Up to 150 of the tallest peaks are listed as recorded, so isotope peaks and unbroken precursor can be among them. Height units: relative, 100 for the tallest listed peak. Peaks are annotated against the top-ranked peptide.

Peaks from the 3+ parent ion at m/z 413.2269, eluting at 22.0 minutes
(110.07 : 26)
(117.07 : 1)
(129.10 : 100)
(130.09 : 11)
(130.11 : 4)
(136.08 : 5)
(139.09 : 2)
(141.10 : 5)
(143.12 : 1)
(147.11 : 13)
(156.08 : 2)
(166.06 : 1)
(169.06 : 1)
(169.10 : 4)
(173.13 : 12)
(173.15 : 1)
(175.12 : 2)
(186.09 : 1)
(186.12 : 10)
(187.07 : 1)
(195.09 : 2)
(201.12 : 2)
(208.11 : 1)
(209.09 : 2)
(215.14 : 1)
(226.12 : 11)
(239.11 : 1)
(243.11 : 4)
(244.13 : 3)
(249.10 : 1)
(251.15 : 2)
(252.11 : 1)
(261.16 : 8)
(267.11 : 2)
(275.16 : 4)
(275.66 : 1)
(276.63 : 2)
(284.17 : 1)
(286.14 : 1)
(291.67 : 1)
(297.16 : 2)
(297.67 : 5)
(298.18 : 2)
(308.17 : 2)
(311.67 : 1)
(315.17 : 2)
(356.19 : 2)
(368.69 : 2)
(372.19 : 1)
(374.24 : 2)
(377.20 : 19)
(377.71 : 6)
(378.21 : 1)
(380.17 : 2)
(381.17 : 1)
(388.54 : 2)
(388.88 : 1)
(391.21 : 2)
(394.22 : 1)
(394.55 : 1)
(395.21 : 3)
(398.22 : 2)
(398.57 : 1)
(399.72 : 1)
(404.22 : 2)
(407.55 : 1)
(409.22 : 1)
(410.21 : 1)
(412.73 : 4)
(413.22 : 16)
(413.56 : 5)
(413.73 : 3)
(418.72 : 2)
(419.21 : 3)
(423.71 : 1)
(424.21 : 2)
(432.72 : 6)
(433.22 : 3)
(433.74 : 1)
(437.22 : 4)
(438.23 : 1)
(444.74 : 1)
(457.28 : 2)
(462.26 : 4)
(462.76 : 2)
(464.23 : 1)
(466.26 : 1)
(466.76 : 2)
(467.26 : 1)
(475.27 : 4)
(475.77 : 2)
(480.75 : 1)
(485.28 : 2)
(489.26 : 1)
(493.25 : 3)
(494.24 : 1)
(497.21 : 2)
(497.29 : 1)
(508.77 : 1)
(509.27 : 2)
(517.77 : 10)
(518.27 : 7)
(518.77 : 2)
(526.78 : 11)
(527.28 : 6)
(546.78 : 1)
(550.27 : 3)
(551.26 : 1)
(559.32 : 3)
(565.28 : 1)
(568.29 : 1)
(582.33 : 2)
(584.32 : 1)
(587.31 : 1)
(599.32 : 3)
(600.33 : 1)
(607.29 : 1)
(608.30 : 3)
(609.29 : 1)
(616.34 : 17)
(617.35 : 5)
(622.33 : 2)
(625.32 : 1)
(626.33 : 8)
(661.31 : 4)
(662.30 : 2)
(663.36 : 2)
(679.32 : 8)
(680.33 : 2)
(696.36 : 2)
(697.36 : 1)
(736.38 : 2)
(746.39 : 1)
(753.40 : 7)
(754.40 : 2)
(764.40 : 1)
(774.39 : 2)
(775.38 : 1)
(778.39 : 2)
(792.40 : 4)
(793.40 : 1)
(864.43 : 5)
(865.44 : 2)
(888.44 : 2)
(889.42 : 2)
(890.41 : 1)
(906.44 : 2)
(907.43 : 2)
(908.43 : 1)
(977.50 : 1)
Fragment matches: 147.11 y1 +K, 261.16 y2 +N, 374.24 y3 +L, 559.32 y5 +GQ, 616.34 y6 +G, 753.40 y7 +H, 377.20 y7^2, 462.26 y9^2 +GI, 526.78 y10^2 +E, 394.22 y11^3 +K, 186.12 b2 +GK, 315.17 b3 +E, 372.19 b4 +G, 485.28 b5 +I, 622.33 b6 +H, 311.67 b6^2, 736.38 b8 +GG, 368.69 b8^2, 864.43 b9 +Q, 432.72 b9^2, 489.26 b10^2 +L, 129.10 y1-H2O, 130.09 y1-NH3, 244.13 y2-NH3, 599.32 y6-NH3, 517.77 y10-H2O^2, 169.10 b2-NH3, 297.16 b3-H2O, 467.26 b5-H2O, 423.71 b9-H2O^2, 424.21 b9-NH3^2, 480.75 b10-NH3^2, 457.28 a5, 407.55 precursor-NH3^3, 243.11 internal GGQ, 252.11 internal HGG, 308.17 internal GIH, 356.19 internal QLN, 380.17 internal HGGQ, 437.22 internal EGIH, 110.07 imm H, 130.11 y1-H2O+i, 377.71 y7^2+i, 378.21 y7^2+2i, 394.55 y11^3+i, 433.22 b9^2+i, 518.27 y10-H2O^2+i, 518.77 y10-H2O^2+2i, 527.28 y10^2+i, 600.33 y6-NH3+i, 617.35 y6+i, 754.40 y7+i, 865.44 b9+i
Call: GKEGIHGGQLNK
Estimated confidence: 99%
Elemental formula: C52H88N18O17; Precursor error: +1.1 ppm; Intensity explained: 60%; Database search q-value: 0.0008; Source protein: Profilin (pfn2b, Q802D5)

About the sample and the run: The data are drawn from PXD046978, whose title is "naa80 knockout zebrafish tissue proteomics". Sample: Danio rerio. Enzymatic digestion was performed using trypsin. Instrument and fragmentation method: Orbitrap Exploris 480, HCD.